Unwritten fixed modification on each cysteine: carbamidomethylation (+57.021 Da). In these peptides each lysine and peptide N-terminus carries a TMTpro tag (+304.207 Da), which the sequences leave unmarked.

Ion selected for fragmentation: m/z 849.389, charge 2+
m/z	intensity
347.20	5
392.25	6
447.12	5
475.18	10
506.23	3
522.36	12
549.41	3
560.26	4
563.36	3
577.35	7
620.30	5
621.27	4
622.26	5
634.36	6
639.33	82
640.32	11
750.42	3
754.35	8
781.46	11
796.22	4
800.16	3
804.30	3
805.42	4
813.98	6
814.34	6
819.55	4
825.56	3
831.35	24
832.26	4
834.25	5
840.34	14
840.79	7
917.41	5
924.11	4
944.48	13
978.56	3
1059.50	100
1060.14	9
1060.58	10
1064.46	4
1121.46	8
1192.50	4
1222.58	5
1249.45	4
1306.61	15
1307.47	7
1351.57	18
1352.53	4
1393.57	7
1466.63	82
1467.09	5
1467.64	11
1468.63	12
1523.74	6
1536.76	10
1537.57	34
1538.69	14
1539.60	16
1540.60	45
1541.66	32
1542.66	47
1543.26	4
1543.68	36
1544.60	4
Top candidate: SGGAGFYDYEDGR, probability 99%
Molecular formula: C68[13C]7H105N17[15N]2O26; Intensity explained: 51%; Backbone bonds with an ion: 12 of 12; Observed mass: 1696.763 Da; Residues the ladder does not order: none
Identified fragments: 347.20: y_3, 639.33: y_5, 754.35: y_6, 917.41: y_7, 1064.46: y_8, 1121.46: y_9, 1192.50: y_10, 1249.45: y_11, 1306.61: y_12, 392.25: b_1, 506.23: b_3, 577.35: b_4, 634.36: b_5, 781.46: b_6, 944.48: b_7, 1059.50: b_8, 1222.58: b_9, 1351.57: b_10, 1466.63: b_11, 1523.74: b_12, 622.26: y_5-NH3, 560.26: b_4-NH3, 549.41: a_4, 840.34: p-H2O++, 640.32: y_5 iso1, 1307.47: y_12 iso1, 1352.53: b_10 iso1

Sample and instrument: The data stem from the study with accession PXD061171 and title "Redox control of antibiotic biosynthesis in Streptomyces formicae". Sample: Streptomyces formicae. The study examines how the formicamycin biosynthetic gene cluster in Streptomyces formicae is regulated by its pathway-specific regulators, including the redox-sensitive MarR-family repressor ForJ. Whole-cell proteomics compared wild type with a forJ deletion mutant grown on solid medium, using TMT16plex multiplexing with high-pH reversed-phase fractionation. Sample details: material: whole-cell biomass; medium: SFM agar; time: 5 days growth. The sample was digested using trypsin. The mass spectrometer used was Orbitrap Eclipse, with CID as the fragmentation method. Fragment masses are of low resolution, good to about 0.5 m/z.